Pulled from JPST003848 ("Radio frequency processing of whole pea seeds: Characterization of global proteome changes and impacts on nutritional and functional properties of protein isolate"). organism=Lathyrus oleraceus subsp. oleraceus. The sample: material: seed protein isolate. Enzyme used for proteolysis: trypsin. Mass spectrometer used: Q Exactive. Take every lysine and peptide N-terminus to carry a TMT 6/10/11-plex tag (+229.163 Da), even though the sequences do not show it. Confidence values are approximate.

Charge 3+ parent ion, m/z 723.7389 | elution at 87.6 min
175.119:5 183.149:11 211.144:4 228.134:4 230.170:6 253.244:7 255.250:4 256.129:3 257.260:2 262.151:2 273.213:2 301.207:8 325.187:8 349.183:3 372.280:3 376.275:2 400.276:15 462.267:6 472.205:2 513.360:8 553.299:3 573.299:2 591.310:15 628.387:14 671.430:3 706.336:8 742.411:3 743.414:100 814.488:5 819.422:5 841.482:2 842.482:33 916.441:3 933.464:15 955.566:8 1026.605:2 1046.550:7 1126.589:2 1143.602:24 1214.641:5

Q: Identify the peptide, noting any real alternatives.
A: AVIDDVLAPLNLDEISSR
How sure: 0.99

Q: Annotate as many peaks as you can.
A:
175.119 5 y1+
183.149 11 internal PL-CO
211.144 4 internal PL
228.134 4 internal LN
230.170 6 whole tag
253.244 7 unassigned
255.250 4 unassigned
256.129 3 unassigned
257.260 2 unassigned
262.151 2 y2+
273.213 2 a1+
301.207 8 b1+
325.187 8 internal PLN
349.183 3 y3+
372.280 3 a2+
376.275 2 unassigned
400.276 15 b2+
462.267 6 y4+
472.205 2 internal NLDE
513.360 8 b3+
553.299 3 internal PLNLD
573.299 2 y5-H2O+
591.310 15 y5+
628.387 14 b4+
671.430 3 unassigned
706.336 8 y6+
742.411 3 unassigned
743.414 100 b5+
814.488 5 a6+
819.422 5 y7+
841.482 2 unassigned
842.482 33 b6+
916.441 3 y8-NH3+
933.464 15 y8+
955.566 8 b7+
1026.605 2 b8+
1046.550 7 y9+
1126.589 2 unassigned
1143.602 24 y10+
1214.641 5 y11+

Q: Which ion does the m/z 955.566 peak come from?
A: m/z 955.566 represents b7+, namely the first 7 residues (AVIDDVL), charge 1+.

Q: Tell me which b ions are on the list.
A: b1, b2, b3, b4, b5, b6, b7 and b8.

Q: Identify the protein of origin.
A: Peptide chain release factor 1 (KIW84_041984, A0A9D5AQ11, Pisum sativum), residues 527 to 544.

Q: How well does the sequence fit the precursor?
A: The theoretical m/z is 723.7370, which gives an error of +2.6 ppm.